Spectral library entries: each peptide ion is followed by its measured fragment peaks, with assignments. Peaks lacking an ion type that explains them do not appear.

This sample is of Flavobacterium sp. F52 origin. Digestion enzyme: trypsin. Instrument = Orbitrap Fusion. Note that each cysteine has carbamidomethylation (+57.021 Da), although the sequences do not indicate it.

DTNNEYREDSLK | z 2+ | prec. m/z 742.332
(260.202,14) "y2"
(347.231,42) "y3"
(557.182,6) "b5-NH3"
(560.717,8) "b9-NH3 2+"
(574.203,4) "b5"
(577.271,6) "y9 2+"
(603.734,11) "b10-H2O 2+"
(612.742,13) "b10 2+"
(634.298,29) "y10 2+"
(660.777,8) "b11-NH3 2+"
(684.819,76) "y11 2+"
(733.330,39) "prec-H2O 2+"
(733.822,100) "prec-NH3 2+"
(747.396,8) "y6"
(910.464,10) "y7"
(1022.411,6) "b8"
(1137.450,20) "b9"
Certainty: 0.99

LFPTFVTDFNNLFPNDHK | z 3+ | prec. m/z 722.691
(233.166,11) "a2"
(284.169,5) "y2"
(379.183,5) "y6 2+"
(445.240,12) "PTFV internal"
(513.242,8) "y4"
(546.291,5) "PTFVT internal"
(588.321,3) "b5-H2O"
(592.283,10) "y5-H2O"
(593.265,8) "y5-NH3"
(610.292,100) "y5"
(635.974,77) "y16 3+"
(661.316,15) "PTFVTD internal"
(684.994,5) "y17 3+"
(716.687,5) "prec-H2O 3+"
(717.012,6) "prec-NH3 3+"
(731.335,6) "y12 2+"
(757.363,66) "y6"
(780.873,11) "y13 2+"
(854.405,26) "y14 2+"
(870.447,9) "y7"
(904.930,12) "y15 2+"
(944.451,12) "y16-H2O 2+"
(953.458,45) "y16 2+"
(953.959,92) "y16 2+ iso1"
(984.489,4) "y8"
(1098.515,4) "y9"
Certainty: 0.99

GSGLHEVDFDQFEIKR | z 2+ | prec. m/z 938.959
(424.227,40) "a5"
(434.215,12) "b5-H2O"
(452.221,65) "b5"
(506.185,22) "DFDQ internal"
(581.265,52) "b6"
(680.327,87) "b7"
(692.404,23) "y5"
(781.884,66) "y12 2+"
(795.352,12) "b8"
(820.459,9) "y6"
(838.432,15) "y13 2+"
(866.949,52) "y14 2+"
(929.946,45) "prec-H2O 2+"
(930.451,100) "prec-NH3 2+"
(935.493,12) "y7"
(1082.561,9) "y8"
(1197.582,41) "y9"
(1562.748,13) "y12"
Certainty: 0.99

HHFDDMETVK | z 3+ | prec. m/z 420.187
(246.181,17) "y2"
(269.118,14) "b4 2+"
(275.128,73) "b2"
(326.629,40) "b5 2+"
(347.227,24) "y3"
(362.140,15) "MET internal"
(404.181,27) "b3-H2O"
(476.273,45) "y4"
(484.207,10) "y8-NH3 2+"
(509.224,14) "a4"
(515.190,30) "HFDD internal"
(537.221,18) "b4"
(590.291,9) "y5-NH3"
(607.308,12) "y5"
(634.244,13) "b5-H2O"
(652.247,100) "b5"
(765.268,12) "b6-H2O"
(783.279,27) "b6"
(837.362,11) "y7"
Certainty: 0.99

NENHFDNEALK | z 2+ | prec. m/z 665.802
(244.093,5) "b2"
(260.197,12) "y2"
(331.232,13) "y3"
(460.276,7) "y4"
(467.199,17) "a4"
(487.233,12) "y8 2+"
(492.183,9) "b8-NH3 2+"
(495.194,12) "b4"
(500.690,26) "b8 2+"
(535.263,5) "y9-H2O 2+"
(535.752,7) "y9-NH3 2+"
(544.261,36) "y9 2+"
(574.320,9) "y5"
(608.778,27) "y10 2+"
(642.255,4) "b5"
(656.805,17) "prec-H2O 2+"
(657.291,100) "prec-NH3 2+"
(672.316,7) "y6-NH3"
(689.345,26) "y6"
(757.286,16) "b6"
(836.415,33) "y7"
(871.328,7) "b7"
(973.468,17) "y8"
(983.340,6) "b8-NH3"
(1000.372,5) "b8"
(1071.405,16) "b9"
(1087.520,5) "y9"
(1184.496,7) "b10"
Certainty: 0.99

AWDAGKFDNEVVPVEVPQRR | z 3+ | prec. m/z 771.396
(258.126,9) "b2"
(328.203,11) "y5 2+"
(373.148,37) "b3"
(444.186,12) "b4"
(482.267,10) "y8-NH3 2+"
(490.785,35) "y8 2+"
(556.333,16) "y4"
(567.746,18) "b10 2+"
(589.848,11) "y10 2+"
(647.344,34) "y17 3+"
(647.678,45) "y17 3+ iso1"
(685.690,53) "y18 3+"
(686.024,80) "y18 3+ iso1"
(711.395,21) "y12 2+"
(711.897,30) "y12 2+ iso1"
(765.390,16) "prec-H2O 3+"
(768.907,24) "y13 2+"
(776.370,13) "b7"
(842.439,70) "y14 2+"
(874.384,9) "b8-NH3"
(906.488,21) "y15 2+"
(934.994,51) "y16 2+"
(935.502,100) "y16 2+ iso1"
(970.517,20) "y17 2+"
(971.016,27) "y17 2+ iso1"
(980.558,13) "y8"
(988.413,12) "b9-NH3"
(1028.033,81) "y18 2+"
Certainty: 0.99